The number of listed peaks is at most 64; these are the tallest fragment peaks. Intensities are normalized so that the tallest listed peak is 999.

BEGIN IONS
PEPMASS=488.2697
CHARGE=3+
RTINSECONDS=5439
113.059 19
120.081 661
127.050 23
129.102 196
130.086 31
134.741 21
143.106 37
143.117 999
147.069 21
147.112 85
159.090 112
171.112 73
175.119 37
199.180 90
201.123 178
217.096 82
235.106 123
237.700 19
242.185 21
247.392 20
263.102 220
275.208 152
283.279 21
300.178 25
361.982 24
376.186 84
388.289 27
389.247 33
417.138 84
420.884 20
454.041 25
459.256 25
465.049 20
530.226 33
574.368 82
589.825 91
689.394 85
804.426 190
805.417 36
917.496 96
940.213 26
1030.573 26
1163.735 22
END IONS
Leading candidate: GIFDLIDDWLKK [0.99]
Modifications: none
Elemental formula: C70H107N15O19
Precursor error: +0.3 ppm
Explained intensity: 79%
Bond coverage: 9 of 11
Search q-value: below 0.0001
Measured neutral mass: 1461.787 Da
Marked peaks: [(120.081, "immonium F"), (129.102, "y(1)-H2O"), (130.086, "y(1)-NH3"), (143.117, "a(2)"), (147.112, "y(1)"), (159.090, "immonium W"), (171.112, "b(2)"), (235.106, "FD-CO internal"), (242.185, "LK internal"), (263.102, "FD internal"), (275.208, "y(2)"), (376.186, "IFD internal"), (388.289, "y(3)"), (417.138, "DDW internal"), (459.256, "y(7)++"), (574.368, "y(4)"), (689.394, "y(5)"), (804.426, "y(6)"), (917.496, "y(7)"), (1030.573, "y(8)")]

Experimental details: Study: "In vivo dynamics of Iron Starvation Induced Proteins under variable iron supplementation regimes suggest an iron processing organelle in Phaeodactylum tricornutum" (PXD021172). Sample species: Phaeodactylum tricornutum. Experimental condition: material: cells. Peptides were produced with trypsin as the protease. Analysis was carried out on Q Exactive Plus.